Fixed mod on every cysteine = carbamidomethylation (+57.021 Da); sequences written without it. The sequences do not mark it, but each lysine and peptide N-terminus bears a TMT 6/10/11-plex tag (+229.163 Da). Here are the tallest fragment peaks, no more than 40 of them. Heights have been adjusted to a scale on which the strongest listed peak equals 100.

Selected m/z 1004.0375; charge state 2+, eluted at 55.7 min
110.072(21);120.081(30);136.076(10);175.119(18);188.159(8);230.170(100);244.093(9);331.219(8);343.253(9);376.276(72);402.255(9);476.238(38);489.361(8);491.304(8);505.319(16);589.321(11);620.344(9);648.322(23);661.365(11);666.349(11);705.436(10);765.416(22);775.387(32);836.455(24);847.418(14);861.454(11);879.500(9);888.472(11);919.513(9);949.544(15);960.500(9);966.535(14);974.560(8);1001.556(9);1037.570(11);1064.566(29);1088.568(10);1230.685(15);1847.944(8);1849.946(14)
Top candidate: TAMDQALQWLEDK
Confidence in the match: high
Not ruled out: none close
Mods: only the fixed ones
Monoisotopic mass: 2006.0549 Da
Precursor mass error: +2.8 ppm
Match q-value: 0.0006
Observed mass: 2006.060 Da
Order taken from the database: M3-D4, Q5-A6, W9-L10
Matched peaks: 376.276 -> y1; 491.304 -> y2; 620.344 -> y3; 919.513 -> y5; 331.219 -> b1; 402.255 -> b2; 648.322 -> b4; 847.418 -> b6; 960.500 -> b7; 1088.568 -> b8; 230.170 -> whole tag

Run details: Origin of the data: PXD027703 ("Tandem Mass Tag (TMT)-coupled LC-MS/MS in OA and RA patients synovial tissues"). The sample under study is from Homo sapiens. Sample details: run type: fraction series; material: synovial tissue; mixed groups: rheumatoid arthritis pools and osteoarthritis pools; extract: high pH reversed-phase peptide fraction. The peptides come from proteins digested with trypsin. Acquisition details: instrument Q Exactive, fragmentation HCD.